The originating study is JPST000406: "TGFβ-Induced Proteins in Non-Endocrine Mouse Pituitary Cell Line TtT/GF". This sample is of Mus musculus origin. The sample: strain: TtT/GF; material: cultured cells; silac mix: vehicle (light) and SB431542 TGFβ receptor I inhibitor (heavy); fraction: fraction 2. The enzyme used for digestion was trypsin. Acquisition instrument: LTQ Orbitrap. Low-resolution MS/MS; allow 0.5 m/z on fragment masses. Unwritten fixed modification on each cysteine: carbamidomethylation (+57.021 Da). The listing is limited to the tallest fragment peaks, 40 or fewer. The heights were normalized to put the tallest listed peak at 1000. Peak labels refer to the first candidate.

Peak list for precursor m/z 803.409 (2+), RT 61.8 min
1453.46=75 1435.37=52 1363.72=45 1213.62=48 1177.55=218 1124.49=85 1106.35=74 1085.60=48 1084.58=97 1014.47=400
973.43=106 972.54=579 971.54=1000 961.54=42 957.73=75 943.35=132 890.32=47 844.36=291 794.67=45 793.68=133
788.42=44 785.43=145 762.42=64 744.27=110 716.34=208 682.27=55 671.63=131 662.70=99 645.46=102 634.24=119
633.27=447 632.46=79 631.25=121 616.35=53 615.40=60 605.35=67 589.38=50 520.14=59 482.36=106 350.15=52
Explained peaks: 1014.47 y9, 844.36 y7, 1177.55 y10, 716.34 y6, 943.35 b9-18, 631.25 b6-18, 744.27 b7-18, 482.36 y4, 645.46 y5, 1124.49 b10, 1106.35 b10-18, 762.42 b7, 682.27 y12^2+, 589.38 y10^2+, 890.32 b8, 1363.72 y12, 961.54 b9
Assignment: ELGEYGLQAYTEVK[Label:13C(6)] 99%
Chemical formula: C66[13C]6H110N16O25
Theoretical neutral mass: 1604.8029 Da
Explained intensity: 37%
Bond coverage: 7 of 13
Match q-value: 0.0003
Protein: Aldehyde dehydrogenase, mitochondrial (Aldh2, P47738)
Protein positions: 495-508